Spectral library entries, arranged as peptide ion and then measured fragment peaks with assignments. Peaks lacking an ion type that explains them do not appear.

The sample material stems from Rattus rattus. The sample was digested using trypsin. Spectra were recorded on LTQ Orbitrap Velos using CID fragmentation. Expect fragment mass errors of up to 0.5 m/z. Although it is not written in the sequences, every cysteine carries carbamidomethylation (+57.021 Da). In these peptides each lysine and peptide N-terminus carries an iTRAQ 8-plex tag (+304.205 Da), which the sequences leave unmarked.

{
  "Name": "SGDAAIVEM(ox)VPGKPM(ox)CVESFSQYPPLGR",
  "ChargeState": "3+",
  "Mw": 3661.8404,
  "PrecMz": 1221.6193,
  "peak_mz": [819.51, 539.28, 1293.63, 564.24, 1185.90, 918.52, 1783.71, 706.37, 1047.57, 940.74, 1151.61, 1294.62, 820.48, 1194.55, 1563.03, 919.55, 540.28, 917.56, 635.41, 1550.59, 1152.55, 1048.58, 702.41, 707.42, 1064.67, 565.26, 1195.50, 1280.70],
  "intensity": [100, 95, 79, 72, 70, 64, 59, 57, 56, 44, 44, 41, 40, 37, 30, 29, 29, 26, 26, 25, 25, 24, 23, 19, 16, 15, 15, 15],
  "ann": ["b6", "y5", "b10", "b3", "y18^2", "b7", "y15", "b5", "b8", "b13^2", "y10", "b10 13C", "b6 13C", "b9", "b23^2", "b7 13C", "y5 13C", "y8", "b4", "y25^2", "y10 13C", "b8 13C", "y6", "b5 13C", "y9", "b3 13C", "b9 13C", "y11"]
}
Certainty: 99%

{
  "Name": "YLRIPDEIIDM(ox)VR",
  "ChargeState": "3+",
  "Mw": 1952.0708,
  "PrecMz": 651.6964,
  "peak_mz": [531.94, 767.18, 596.51, 891.56, 421.28, 468.32, 369.35, 720.52, 709.68, 743.62, 833.62, 892.63, 762.61, 581.42, 536.28, 840.79, 850.67],
  "intensity": [100, 88, 34, 24, 20, 19, 15, 15, 13, 11, 10, 9, 8, 7, 7, 6, 6],
  "ann": ["b6^2", "b10^2", "b7^2", "y7", "y3", "b1", "b3^2", "b3-NH3", "b9^2", "y12^2", "b4-NH3", "y7 13C", "y6", "b2", "y4", "b11^2", "b4"]
}
Certainty: 99%

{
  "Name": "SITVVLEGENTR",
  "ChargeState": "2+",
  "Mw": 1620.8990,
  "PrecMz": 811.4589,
  "peak_mz": [917.59, 1117.61, 576.29, 705.44, 1230.66, 687.51, 1016.58, 1046.68, 818.47, 392.33, 1118.63, 588.40, 606.51, 1231.63, 505.34, 487.43, 918.59, 390.26, 1017.63, 477.31, 819.42, 1047.68, 577.30, 786.62, 373.20, 677.51, 459.42, 1103.62, 391.36],
  "intensity": [100, 84, 83, 79, 49, 38, 38, 38, 37, 31, 29, 27, 21, 20, 19, 18, 17, 17, 14, 13, 9, 8, 8, 7, 7, 6, 6, 5, 4],
  "ann": ["y8", "y10", "y5", "b4 or y6", "y11", "b4-H2O", "y9", "b7", "y7", "b1", "y10 13C", "b3-H2O", "b3", "y11 13C", "b2", "b2-H2O", "y8 13C", "y3", "y9 13C", "a2", "y7 13C", "b7 13C", "y5 13C", "b5-H2O", "y3-NH3", "a4", "y8^2", "b8", "y3 13C"]
}
Certainty: 99%

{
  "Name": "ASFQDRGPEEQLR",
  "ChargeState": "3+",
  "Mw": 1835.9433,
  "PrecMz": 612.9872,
  "peak_mz": [828.45, 492.92, 775.55, 376.29, 731.60, 545.30, 853.46, 711.56, 646.71, 416.30, 829.53, 771.45, 505.43, 854.48, 445.33, 463.36, 582.40, 546.35, 738.51, 527.41, 687.82],
  "intensity": [100, 90, 84, 67, 66, 59, 48, 48, 46, 39, 38, 38, 36, 24, 23, 21, 20, 19, 18, 16, 16],
  "ann": ["y7", "y8^2", "b11^2", "b1", "y12^2", "y4", "b5", "b10^2", "b9^2", "y3", "y7 13C", "y6", "b6^2", "b5 13C", "b2-H2O", "b2", "a3 or b8^2", "y4 13C", "b4", "y4-H2O", "y11^2"]
}
Certainty: 99%

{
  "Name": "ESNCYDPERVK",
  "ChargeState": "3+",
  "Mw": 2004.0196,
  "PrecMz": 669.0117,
  "peak_mz": [466.92, 1073.48, 1074.48, 786.66, 932.69, 434.28, 451.33, 550.36, 933.63, 728.48, 635.38, 706.61, 521.38, 795.43, 452.34, 958.51],
  "intensity": [100, 69, 24, 11, 11, 9, 8, 5, 4, 4, 3, 3, 2, 2, 2, 2],
  "ann": ["y5^2", "b6", "b6 13C", "y10^2", "y5", "b1", "y1", "y2", "y5 13C", "b9^2", "b3", "y3", "b2", "b4", "y1 13C", "b5"]
}
Certainty: 99%

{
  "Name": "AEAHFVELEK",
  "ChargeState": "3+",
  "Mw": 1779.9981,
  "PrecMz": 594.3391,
  "peak_mz": [544.85, 430.85, 357.27, 451.38, 822.53, 505.30, 480.35, 693.48, 562.35, 713.43, 666.08, 921.61, 601.50, 639.06, 376.34, 804.52, 452.32, 694.48, 823.54, 548.35, 922.57, 959.50, 1068.72, 506.31, 714.41],
  "intensity": [100, 75, 68, 66, 54, 48, 46, 45, 44, 41, 31, 29, 18, 15, 13, 13, 13, 12, 11, 9, 9, 8, 8, 8, 7],
  "ann": ["b7^2", "b5^2", "b4^2", "y1", "y4", "b2", "b6^2", "y3", "y2-H2O", "b4", "b9^2", "y5", "b8^2", "y8^2", "b1", "y4-H2O", "y1 13C", "y3 13C", "y4 13C", "a3", "y5 13C", "b6", "y6", "b2 13C", "b4 13C"]
}
Certainty: 99%